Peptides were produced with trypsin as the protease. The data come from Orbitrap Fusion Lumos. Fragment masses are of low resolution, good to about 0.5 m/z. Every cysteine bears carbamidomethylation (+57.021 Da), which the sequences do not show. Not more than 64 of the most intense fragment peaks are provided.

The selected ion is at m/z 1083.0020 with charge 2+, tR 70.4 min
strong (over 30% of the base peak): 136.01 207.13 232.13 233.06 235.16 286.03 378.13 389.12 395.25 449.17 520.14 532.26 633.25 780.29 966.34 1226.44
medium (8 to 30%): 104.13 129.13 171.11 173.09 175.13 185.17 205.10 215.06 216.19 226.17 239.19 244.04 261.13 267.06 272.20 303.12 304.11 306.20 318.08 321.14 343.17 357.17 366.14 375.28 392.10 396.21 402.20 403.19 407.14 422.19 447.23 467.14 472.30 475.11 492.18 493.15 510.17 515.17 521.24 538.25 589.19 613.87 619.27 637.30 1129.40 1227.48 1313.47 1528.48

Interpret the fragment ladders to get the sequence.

The precursor is at m/z 1083.0020, its charge is 2+, and its neutral mass is 2163.989 Da.

For the y series, read from the C-terminus and start from water plus a proton (19.018):
y1 175.13: +156.11 = R
y2 232.13: +57.00 = G
y3 395.25: +163.12 = Y
y4 532.26: +137.01 = H
y5 633.25: +100.99 = T
y6 780.29: +147.04 = F
y7 966.34: +186.05 = W
y8 1129.40: +163.06 = Y
y9 1226.44: +97.04 = P
y10 1313.47: +87.03 = S
y12 1528.48: +215.01 = possibly K/Q + S, or N + T (order not shown)
Step from the last y ion to MH+: 636.52 = unidentified residues

We read the b series from the N-terminus, starting from a proton (1.007):
b2 235.16: +234.15 = possibly A + Y, or F + S, or H + P, or M(+15.99) + S (order not shown)
b3 366.14: +130.98 = M
b4 467.14: +101.00 = T
b5 538.25: +71.11 = A
b6 637.30: +99.05 = V

That gives [234.15]MTAV[215.01]SPYWFTHYGR; these steps do not settle the rest.

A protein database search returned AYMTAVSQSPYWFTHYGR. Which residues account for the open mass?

- AY: calculated 234.100, observed 234.15
- SQ: calculated 215.091, observed 215.01
Calculated mass 2163.984 Da; observed 2163.989 Da.

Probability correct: 99%
Fragment assignments:
104.13 Imm-M
136.01 Imm-Y
175.13 y(1)
207.13 a(2)
215.06 y(2)-17
232.13 y(2)
235.16 b(2)
366.14 b(3)
378.13 y(3)-17
395.25 y(3)
396.21 y(3)+i
449.17 b(4)-18
467.14 b(4)
510.17 a(5)
515.17 y(4)-17
520.14 b(5)-18
521.24 b(5)-18+i
532.26 y(4)
538.25 b(5)
613.87 y(9)^2
619.27 b(6)-18
633.25 y(5)
637.30 b(6)
780.29 y(6)
966.34 y(7)
1129.40 y(8)
1226.44 y(9)
1227.48 y(9)+i
1313.47 y(10)
1528.48 y(12)